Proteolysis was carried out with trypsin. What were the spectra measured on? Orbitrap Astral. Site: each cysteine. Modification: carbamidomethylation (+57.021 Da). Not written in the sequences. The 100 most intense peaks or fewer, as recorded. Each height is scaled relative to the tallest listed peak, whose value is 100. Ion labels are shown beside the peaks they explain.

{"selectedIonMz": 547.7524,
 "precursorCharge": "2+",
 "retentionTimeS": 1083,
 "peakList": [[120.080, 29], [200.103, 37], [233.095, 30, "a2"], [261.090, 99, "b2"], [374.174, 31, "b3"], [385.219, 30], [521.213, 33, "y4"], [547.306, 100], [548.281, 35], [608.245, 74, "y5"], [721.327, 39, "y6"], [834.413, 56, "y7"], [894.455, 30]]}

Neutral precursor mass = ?
From (m/z − 1.00728) × 2 we get 1093.490 Da.

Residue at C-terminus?
That is arginine (R).

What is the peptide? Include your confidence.
1) MEIISGECR | 0.99

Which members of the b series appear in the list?
b2 and b3.

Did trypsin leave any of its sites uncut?
None present.